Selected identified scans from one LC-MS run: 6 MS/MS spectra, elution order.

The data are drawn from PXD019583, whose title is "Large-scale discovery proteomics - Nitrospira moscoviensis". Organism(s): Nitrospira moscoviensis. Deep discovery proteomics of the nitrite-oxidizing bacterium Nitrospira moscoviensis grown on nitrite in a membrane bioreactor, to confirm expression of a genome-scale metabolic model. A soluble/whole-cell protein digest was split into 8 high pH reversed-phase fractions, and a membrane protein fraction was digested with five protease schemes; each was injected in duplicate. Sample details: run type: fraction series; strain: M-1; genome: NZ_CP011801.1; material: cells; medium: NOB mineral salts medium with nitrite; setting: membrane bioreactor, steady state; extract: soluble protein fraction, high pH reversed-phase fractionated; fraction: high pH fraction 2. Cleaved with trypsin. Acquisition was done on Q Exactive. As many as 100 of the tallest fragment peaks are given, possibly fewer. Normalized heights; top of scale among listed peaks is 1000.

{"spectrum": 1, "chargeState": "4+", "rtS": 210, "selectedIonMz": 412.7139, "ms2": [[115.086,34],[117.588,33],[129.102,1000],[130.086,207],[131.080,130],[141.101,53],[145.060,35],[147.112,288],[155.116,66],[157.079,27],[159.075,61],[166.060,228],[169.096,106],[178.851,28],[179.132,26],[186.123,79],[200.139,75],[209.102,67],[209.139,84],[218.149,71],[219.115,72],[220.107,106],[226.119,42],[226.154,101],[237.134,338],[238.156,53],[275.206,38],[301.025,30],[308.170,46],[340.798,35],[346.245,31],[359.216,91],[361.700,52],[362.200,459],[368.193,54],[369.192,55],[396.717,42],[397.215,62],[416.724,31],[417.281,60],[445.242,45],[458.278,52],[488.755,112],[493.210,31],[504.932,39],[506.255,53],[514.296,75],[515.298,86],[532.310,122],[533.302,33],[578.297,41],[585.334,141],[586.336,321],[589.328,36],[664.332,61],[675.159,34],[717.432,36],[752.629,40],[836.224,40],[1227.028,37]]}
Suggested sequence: M[Oxidation]VKPAESGDGKDAAKK
Confidence: secure, 99%
Also possible: -
Labelled peaks:
- y(1)-H2O, 129.10
- y(1), 147.11
- y(1)-NH3, 130.09
- y(5), 532.31
- y(10)^2, 488.76
- y(7)^2, 359.22
- y(5)-H2O, 514.30
- a(2), 219.12
- y(4), 417.28
- y(11)^3, 369.19
- y(9)^2, 445.24
- precursor-CH4SO^4, 396.72
- y(2), 275.21
- y(7), 717.43
- y(3), 346.25
- y(8)^2, 416.72

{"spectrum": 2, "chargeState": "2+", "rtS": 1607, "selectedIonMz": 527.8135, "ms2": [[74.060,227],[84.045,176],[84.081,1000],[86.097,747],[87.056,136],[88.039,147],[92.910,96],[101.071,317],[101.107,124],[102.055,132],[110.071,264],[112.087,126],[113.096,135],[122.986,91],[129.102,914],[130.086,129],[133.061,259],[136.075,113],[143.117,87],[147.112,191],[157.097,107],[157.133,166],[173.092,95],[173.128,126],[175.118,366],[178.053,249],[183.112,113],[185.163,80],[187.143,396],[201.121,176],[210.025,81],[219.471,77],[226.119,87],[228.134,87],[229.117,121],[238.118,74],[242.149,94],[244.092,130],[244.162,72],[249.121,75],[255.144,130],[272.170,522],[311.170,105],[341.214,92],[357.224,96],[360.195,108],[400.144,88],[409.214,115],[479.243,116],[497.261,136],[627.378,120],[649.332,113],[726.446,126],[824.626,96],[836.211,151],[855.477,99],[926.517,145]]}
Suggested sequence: KAEVEILPR
Confidence: secure, 99%
Also possible: -
Labelled peaks:
- imm K-NH3, 84.08
- imm L/I, 86.10
- y(2), 272.17
- y(1), 175.12
- imm E-H2O, 84.05
- y(8), 926.52
- imm E, 102.06
- y(2)-NH3, 255.14
- y(6), 726.45
- imm R-NH3, 112.09
- a(1), 101.11
- y(5), 627.38
- b(2)-NH3, 183.11
- b(3)-H2O, 311.17
- y(7), 855.48

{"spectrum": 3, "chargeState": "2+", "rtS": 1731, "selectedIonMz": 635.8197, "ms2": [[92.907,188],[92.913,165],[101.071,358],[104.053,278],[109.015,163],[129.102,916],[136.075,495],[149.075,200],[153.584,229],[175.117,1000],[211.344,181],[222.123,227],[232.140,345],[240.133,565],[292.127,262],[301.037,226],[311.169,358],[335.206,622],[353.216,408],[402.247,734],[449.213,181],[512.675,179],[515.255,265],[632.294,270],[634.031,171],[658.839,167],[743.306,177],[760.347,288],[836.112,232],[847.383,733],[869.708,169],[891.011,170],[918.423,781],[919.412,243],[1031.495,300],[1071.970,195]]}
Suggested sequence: [Gln->pyro-Glu]-QKLASQDDLNR
Confidence: secure, 99%
Also possible: -
Labelled peaks:
- y(1), 175.12
- y(8), 918.42
- y(3), 402.25
- y(7), 847.38
- b(3)-H2O, 335.21
- b(2), 240.13
- b(3), 353.22
- imm Q, 101.07
- b(6)-H2O^2, 311.17
- y(9), 1031.50
- y(6), 760.35
- y(5), 632.29
- b(2)-H2O, 222.12

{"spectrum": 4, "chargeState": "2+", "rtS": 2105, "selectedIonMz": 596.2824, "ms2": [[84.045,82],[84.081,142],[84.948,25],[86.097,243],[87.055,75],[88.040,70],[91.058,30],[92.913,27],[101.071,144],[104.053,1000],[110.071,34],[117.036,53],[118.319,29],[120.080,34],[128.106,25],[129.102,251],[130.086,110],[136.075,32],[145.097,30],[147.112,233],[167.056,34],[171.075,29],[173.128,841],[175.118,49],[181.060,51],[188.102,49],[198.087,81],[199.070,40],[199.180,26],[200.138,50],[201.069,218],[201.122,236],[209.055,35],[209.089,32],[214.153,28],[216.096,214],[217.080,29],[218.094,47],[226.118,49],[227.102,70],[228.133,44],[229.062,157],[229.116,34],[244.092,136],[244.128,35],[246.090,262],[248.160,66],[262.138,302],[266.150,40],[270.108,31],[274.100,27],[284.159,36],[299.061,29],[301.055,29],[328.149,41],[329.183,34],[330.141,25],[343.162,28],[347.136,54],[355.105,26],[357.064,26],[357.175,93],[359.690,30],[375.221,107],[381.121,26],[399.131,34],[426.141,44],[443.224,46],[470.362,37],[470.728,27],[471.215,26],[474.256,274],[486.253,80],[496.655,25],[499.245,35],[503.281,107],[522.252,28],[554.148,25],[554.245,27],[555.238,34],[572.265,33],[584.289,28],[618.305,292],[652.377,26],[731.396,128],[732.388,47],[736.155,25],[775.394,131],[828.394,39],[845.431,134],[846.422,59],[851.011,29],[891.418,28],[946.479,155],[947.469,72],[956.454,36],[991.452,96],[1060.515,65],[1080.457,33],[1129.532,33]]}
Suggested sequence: MNTNIDQIDK
Confidence: secure, 99%
Also possible: -
Labelled peaks:
- imm M, 104.05
- y(2), 262.14
- y(5), 618.31
- b(2), 246.09
- y(1)-H2O, 129.10
- imm L/I, 86.10
- internal-ID-CO, 201.12
- y(1), 147.11
- internal-NT, 216.10
- b(2)-NH3, 229.06
- y(8), 946.48
- imm Q, 101.07
- imm K-NH3, 84.08
- internal-DQ, 244.09
- y(7), 845.43
- y(6), 731.40
- y(1)-NH3, 130.09
- y(3), 375.22
- y(4), 503.28
- internal-IDQ, 357.18
- imm Q-NH3, 84.05
- internal-NT-H2O, 198.09
- y(4)-NH3, 486.25
- imm N, 87.06
- imm D, 88.04
- y(9), 1060.52
- b(3), 347.14
- internal-NI-CO, 200.14
- internal-NT-CO, 188.10
- a(2), 218.09
- internal-NTNI, 443.22
- internal-NI, 228.13
- y(2)-H2O, 244.13
- internal-ID, 229.12
- y(9)-NH3^2, 522.25
- internal-NID, 343.16
- internal-NIDQ, 471.22
- internal-NTN, 330.14

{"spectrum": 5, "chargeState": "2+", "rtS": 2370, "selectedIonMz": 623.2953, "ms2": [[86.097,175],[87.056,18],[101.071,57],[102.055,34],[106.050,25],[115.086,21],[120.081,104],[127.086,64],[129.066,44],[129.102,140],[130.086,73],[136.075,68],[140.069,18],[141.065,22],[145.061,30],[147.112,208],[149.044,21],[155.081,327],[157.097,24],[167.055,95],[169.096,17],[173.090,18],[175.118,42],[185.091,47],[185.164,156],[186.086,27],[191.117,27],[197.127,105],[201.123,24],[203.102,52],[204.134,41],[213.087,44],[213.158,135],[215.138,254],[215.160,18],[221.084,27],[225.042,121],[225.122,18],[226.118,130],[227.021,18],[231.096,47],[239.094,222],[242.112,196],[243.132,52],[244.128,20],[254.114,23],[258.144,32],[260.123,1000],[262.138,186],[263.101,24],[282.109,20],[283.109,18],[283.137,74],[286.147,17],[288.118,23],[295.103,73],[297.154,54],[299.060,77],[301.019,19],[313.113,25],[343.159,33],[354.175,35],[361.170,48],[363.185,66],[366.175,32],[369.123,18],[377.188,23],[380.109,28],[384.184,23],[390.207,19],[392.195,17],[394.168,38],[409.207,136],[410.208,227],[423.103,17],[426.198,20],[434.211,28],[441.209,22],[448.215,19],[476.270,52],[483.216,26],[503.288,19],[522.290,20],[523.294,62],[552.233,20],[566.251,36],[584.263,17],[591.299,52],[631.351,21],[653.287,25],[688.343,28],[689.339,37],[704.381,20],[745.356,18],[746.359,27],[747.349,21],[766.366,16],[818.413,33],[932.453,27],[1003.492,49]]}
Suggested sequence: TEGPQASITTPGS
Confidence: probable, 90%
Also possible: -
Labelled peaks:
- y(3), 260.12
- y(3)-H2O, 242.11
- imm L/I, 86.10
- internal-GPQ, 283.14
- imm Q, 101.07
- internal-PQA, 297.15
- a(2), 203.10
- y(4), 361.17
- b(2), 231.10
- b(2)-H2O, 213.09
- b(6)-H2O, 566.25
- internal-GPQA, 354.18
- imm E, 102.06
- y(4)-H2O, 343.16
- y(2)-H2O, 145.06
- y(1), 106.05
- b(7)-H2O, 653.29
- b(3), 288.12
- internal-PQAS, 384.18
- b(6), 584.26
- b(8)-H2O, 766.37
Probably mixed in: EIANNLDLSEK, 2+, precursor 623.32. Ions: y(1) 147.11, b(2) 243.13, y(3) 363.19, y(4) 476.27, y(5) 591.30, y(6) 704.38

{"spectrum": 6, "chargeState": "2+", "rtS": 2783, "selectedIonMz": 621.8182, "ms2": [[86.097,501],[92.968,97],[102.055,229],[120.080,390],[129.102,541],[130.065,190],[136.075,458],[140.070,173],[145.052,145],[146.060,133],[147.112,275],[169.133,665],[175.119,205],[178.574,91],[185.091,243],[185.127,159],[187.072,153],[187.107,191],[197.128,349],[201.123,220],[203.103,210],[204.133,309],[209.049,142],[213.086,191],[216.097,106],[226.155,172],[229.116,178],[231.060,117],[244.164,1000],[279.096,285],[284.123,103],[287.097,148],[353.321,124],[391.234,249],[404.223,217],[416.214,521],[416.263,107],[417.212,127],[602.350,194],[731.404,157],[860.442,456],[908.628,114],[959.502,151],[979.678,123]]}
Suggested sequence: GEPVEEVVSAAR
Confidence: probable, 90%
Also possible: -
Labelled peaks:
- y(8), 860.44
- imm E, 102.06
- y(4), 404.22
- y(1), 175.12
- y(7), 731.40
- b(2), 187.07
- y(9), 959.50
- b(3), 284.12